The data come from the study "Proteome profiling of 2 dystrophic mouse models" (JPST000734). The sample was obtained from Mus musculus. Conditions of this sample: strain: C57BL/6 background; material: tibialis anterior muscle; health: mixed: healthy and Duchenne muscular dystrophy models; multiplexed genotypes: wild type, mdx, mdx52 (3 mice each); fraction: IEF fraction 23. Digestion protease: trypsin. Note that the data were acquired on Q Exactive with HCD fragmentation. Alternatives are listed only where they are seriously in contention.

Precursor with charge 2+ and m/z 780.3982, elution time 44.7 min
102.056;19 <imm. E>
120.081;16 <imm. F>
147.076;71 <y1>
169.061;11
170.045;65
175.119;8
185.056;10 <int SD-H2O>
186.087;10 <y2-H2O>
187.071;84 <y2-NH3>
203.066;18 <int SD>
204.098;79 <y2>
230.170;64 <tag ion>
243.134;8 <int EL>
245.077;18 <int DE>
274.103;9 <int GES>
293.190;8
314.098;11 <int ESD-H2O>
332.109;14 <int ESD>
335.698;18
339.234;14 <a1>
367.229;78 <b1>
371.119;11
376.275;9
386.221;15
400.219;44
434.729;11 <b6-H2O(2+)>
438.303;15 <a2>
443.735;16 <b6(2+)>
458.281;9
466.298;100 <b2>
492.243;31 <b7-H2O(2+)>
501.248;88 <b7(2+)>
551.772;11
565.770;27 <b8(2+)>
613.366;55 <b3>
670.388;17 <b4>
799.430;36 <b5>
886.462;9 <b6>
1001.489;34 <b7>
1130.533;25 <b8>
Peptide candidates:
1. [TMT6plex]-HVFGESDELIGQ: 99%
Modifications: a TMT 6/10/11-plex tag on the N-terminus
Elemental formula: C66[13C]4H107N16[15N]O23
Mass error: -0.8 ppm
Intensity explained: 83%
Bond coverage: 10 of 11